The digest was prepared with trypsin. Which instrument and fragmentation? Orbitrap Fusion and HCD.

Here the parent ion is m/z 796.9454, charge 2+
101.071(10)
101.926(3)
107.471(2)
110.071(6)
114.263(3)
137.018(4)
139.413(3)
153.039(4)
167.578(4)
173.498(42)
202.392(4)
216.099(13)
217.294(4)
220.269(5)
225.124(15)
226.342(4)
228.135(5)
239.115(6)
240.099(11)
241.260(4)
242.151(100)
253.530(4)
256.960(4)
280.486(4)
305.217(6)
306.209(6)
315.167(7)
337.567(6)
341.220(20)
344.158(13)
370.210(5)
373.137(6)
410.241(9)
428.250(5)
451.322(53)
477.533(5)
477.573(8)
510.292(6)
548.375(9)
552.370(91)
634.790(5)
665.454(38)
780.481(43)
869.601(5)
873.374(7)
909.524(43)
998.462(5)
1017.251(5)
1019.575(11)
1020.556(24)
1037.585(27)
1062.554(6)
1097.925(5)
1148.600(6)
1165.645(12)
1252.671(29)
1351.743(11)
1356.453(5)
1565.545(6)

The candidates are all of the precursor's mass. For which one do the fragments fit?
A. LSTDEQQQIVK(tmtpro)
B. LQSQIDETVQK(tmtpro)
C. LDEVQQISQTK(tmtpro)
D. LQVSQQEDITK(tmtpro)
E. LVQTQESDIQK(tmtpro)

Which one? D, LQVSQQEDITK(tmtpro).

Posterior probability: 0.99
Annotation:
242.151 b2
552.370 y2
451.322 y1
909.524 y5
780.481 y4
665.454 y3
1252.671 y8
1037.585 y6
1020.556 y6-NH3
341.220 b3
225.124 b2-NH3
216.099 SQ internal
344.158 SQQ internal
1165.645 y7
1019.575 y6-H2O
1351.743 y9
101.071 Q immonium
410.241 b4-H2O
315.167 QVS internal
373.137 QED internal
510.292 y6-H2O^2+
305.217 tag ion
228.135 QV internal
428.250 b4